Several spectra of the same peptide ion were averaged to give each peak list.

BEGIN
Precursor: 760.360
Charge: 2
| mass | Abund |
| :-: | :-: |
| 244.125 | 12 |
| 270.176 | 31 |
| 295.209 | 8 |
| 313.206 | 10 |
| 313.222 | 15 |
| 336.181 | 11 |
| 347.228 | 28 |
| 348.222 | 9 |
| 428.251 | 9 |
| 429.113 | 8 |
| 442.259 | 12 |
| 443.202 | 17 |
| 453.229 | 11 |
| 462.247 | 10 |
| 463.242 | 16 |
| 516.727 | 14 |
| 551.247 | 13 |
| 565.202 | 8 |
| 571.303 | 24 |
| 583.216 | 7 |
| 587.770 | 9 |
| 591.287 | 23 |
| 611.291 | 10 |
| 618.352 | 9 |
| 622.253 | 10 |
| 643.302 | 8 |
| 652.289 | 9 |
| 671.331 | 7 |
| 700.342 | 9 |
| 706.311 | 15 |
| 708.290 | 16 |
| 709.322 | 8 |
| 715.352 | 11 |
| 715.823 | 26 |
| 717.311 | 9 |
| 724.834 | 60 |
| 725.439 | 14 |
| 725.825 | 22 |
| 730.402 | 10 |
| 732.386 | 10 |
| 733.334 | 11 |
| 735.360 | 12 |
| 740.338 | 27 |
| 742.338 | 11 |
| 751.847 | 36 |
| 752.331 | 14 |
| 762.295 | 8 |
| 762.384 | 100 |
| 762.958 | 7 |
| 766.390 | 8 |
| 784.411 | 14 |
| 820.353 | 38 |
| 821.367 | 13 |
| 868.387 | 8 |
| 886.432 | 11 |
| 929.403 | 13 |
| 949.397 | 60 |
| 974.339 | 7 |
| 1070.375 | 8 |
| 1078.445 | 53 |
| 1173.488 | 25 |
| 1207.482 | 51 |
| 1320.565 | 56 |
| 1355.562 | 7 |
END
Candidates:
#1 AKLEEENDEDSLK, 0.99
Modified residues: none
Formula: C62H102N16O28
Theoretical neutral mass: 1518.7049 Da
Bonds covered: 10 of 12
Order taken from the database: S11-K13
Matched peaks: 347.228 (y3), 462.247 (y4), 591.287 (y5), 706.311 (y6), 820.353 (y7), 949.397 (y8), 1078.445 (y9), 1207.482 (y10), 1320.565 (y11), 724.834 (y12^2), 313.222 (b3), 442.259 (b4), 571.303 (b5), 700.342 (b6), 929.403 (b8), 1173.488 (b10), 652.289 (y11-NH3^2), 715.823 (y12-H2O^2), 295.209 (b3-H2O), 622.253 (b11-NH3^2), 1355.562 (b12-H2O), 751.847 (prec-NH3^2), 821.367 (y7 M+1)

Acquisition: Taxon: Zea mays. Which fragmentation method? CID.